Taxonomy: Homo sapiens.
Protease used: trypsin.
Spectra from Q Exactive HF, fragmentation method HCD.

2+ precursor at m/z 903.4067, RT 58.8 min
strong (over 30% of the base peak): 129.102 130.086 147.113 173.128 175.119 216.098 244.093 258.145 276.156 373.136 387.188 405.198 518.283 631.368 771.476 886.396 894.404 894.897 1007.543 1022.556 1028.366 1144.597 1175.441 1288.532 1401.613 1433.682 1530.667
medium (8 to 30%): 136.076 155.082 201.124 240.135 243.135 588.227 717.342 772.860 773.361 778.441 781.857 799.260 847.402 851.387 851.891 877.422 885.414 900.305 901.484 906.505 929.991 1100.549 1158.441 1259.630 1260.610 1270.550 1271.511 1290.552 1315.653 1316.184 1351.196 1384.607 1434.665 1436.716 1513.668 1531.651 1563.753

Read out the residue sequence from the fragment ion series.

A precursor at m/z 903.4067 with charge 2+ means a neutral mass of 1804.799 Da.

Take water plus a proton (19.018) as the start and read the y series from the C-terminus:
y1 147.113: +128.095 = K
y2 276.156: +129.043 = E
y3 405.198: +129.042 = E
y4 518.283: +113.085 = L/I
y5 631.368: +113.085 = L/I
y6 778.441: +147.073 = F
y7 906.505: +128.064 = Q
y8 1007.543: +101.038 = T
y9 1144.597: +137.054 = H
y10 1259.630: +115.033 = D
y ion 1433.682: +174.052 = perhaps S + S
Remainder from the last y ion to MH+: 372.12 = a stretch of undetermined residues

Reading from the N-terminal end, the b series starts at a proton (1.007):
b2 244.093: +243.086 = a gap consistent with D + Q, or E + N, or G + W
b3 373.136: +129.043 = E
b ion 799.260: +426.124 = a stretch of undetermined residues
b ion 900.305: +101.045 = T
b ion 1028.366: +128.061 = Q
b ion 1175.441: +147.075 = F
b ion 1288.532: +113.091 = L/I
b ion 1401.613: +113.081 = L/I
b ion 1530.667: +129.054 = E
The gap from the last b ion to the whole peptide (MH+, less water) is 257.13, which corresponds to a gap consistent with A + W, or E + K

So far the sequence reads [gap 243.086]E[gap 174.052]DHTQFLLEEK, with masses in place of the unread parts. L is written for L/I.

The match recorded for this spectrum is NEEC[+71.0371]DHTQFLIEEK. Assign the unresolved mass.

- NE: calculated 243.086, observed 243.086
- C[+71.0371]: calculated 174.046, observed 174.052
Whole peptide: calculated 1804.794 Da, measured 1804.799.

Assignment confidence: high
Marked peaks: 387.188 -> y3-H2O, 1288.532 -> b10, 129.102 -> y1-H2O, 258.145 -> y2-H2O, 894.897 -> parent-NH3++, 405.198 -> y3, 276.156 -> y2, 147.113 -> y1, 1175.441 -> b9, 518.283 -> y4, 244.093 -> b2, 1144.597 -> y9, 1007.543 -> y8, 1401.613 -> b11, 130.086 -> y1-NH3, 894.404 -> parent-H2O++, 216.098 -> a2, 373.136 -> b3, 1028.366 -> b8, 1433.682 -> y11, 631.368 -> y5, 1530.667 -> b12, 1259.630 -> y10, 781.857 -> y12++, 773.361 -> y12-NH3++, 799.260 -> b6, 778.441 -> y6, 1271.511 -> b10-NH3, 717.342 -> y11++, 900.305 -> b7, 906.505 -> y7, 772.860 -> y12-H2O++, 1384.607 -> b11-NH3, 588.227 -> b9++, 243.135 -> int. IE